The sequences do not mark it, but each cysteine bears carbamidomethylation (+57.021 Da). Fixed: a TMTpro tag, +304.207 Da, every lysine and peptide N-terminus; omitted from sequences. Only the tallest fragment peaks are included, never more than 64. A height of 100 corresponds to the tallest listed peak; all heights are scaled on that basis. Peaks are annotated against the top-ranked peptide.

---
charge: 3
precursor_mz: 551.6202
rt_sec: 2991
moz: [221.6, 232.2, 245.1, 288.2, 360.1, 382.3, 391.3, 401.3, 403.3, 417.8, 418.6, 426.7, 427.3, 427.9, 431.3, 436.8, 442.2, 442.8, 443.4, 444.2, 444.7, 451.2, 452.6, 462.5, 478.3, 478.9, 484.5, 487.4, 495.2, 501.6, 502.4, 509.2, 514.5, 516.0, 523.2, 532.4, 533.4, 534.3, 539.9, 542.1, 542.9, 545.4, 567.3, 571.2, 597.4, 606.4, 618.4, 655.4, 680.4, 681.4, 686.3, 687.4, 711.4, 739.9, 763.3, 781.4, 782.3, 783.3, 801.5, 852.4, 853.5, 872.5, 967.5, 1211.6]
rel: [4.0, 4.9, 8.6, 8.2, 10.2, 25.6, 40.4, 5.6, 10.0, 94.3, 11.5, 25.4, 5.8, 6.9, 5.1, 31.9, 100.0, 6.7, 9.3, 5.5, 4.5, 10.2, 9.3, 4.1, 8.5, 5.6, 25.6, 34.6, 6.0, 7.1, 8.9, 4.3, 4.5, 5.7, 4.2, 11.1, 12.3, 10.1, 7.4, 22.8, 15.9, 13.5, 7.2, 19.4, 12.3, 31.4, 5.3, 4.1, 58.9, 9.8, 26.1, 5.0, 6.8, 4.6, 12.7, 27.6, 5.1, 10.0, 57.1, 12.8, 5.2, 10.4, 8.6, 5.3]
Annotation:
y2 +GR: 232.2
y4 +PL: 442.2
y4(2+): 221.6
y5 +E: 571.2
y6 +D: 686.3
y7 +D: 801.5
y7(2+): 401.3
y8 +A: 872.5
y8(2+): 436.8
y9(2+) +T: 487.4
b2 +FD: 567.3
b3 +I: 680.4
b4 +T: 781.4
b4(2+): 391.3
b5 +A: 852.4
b5(2+): 426.7
b6 +D: 967.5
b6(2+): 484.5
b7(2+) +D: 542.1
b8 +E: 1211.6
b8(2+): 606.4
b10(2+) +PL: 711.4
b11(2+) +G: 739.9
y9-H2O(2+): 478.3
b4-H2O: 763.3
b8-H2O(2+): 597.4
b3 isotope: 681.4
y6 isotope: 687.4
b4 isotope: 782.3
b5 isotope: 853.5
Candidate peptides:
1) FDITADDEPLGR, 99%
Theoretical neutral mass: 1651.8378 Da
Precursor error: +0.6 ppm
Share of listed intensity explained: 63%
Cleavages seen: 9 of 11
Protein: Peptidyl-prolyl cis-trans isomerase A (Ppia, P17742)
Taxon: Mus musculus
Measured neutral mass: 1651.839 Da
Specificity: one end was not made by the enzyme
Residues the ladder does not order: F1-D2, P9-L10

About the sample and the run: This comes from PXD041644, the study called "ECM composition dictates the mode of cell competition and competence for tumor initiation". Species sampled: Mus musculus. Peptides were produced with trypsin as the protease. MS2 spectra: CID, acquired on Orbitrap Fusion Lumos. Fragments were measured at unit resolution, so match them within 0.5 m/z.